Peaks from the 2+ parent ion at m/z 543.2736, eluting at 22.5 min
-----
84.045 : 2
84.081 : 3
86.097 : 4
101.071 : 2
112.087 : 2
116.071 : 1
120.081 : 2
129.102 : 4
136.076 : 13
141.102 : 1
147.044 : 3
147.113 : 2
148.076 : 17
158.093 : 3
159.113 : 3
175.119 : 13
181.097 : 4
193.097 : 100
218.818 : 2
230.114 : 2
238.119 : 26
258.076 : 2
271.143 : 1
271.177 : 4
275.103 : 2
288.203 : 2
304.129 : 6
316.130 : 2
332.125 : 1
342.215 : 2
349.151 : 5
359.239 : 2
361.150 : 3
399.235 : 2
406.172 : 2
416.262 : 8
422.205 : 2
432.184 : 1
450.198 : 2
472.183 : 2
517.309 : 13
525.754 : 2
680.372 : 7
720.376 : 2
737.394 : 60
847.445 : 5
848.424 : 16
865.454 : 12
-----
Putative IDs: {"(cam)-YQGYTGALR": 0.85}
Theoretical neutral mass: 1084.5302 Da
Precursor error: +2.3 ppm
Intensity explained: 76%
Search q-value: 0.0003
Protein match: Lactotransferrin (Ltf, P08071)
Location: 541-549
Precursor neutral mass: 1084.533 Da
Peak annotations: {"175.119": "y1", "288.203": "y2", "359.239": "y3", "416.262": "y4", "517.309": "y5", "680.372": "y6", "737.394": "y7", "865.454": "y8", "349.151": "b2", "406.172": "b3", "158.093": "y1-NH3", "271.177": "y2-NH3", "342.215": "y3-NH3", "399.235": "y4-NH3", "847.445": "y8-H2O", "848.424": "y8-NH3", "332.125": "b2-NH3", "193.097": "a1", "230.114": "int TGA", "450.198": "int QGYT", "84.045": "immonium Q-NH3", "86.097": "immonium L/I", "101.071": "immonium Q", "112.087": "immonium R-NH3", "136.076": "immonium Y"}

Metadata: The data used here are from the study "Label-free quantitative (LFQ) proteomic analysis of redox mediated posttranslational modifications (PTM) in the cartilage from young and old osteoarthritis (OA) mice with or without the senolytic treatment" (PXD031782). The biological material was derived from Mus musculus. The study asks whether intra-articular senolytic treatment (UBX0101, a p53/MDM2 interaction inhibitor) changes oxidative post-translational modifications (advanced glycation and lipoxidation end products) and protein abundance in knee joint cartilage of young and aged mice with surgically induced osteoarthritis. Young (10 week) and aged (19 month) male mice received anterior cruciate ligament transection and then vehicle or UBX0101 injections, and cartilage proteins were analysed by label-free proteomics. Recorded for this sample: strain: C57BL/6; material: knee joint cartilage; health: osteoarthritis (anterior cruciate ligament transection). The sample was digested using trypsin. These spectra were measured on Q Exactive HF.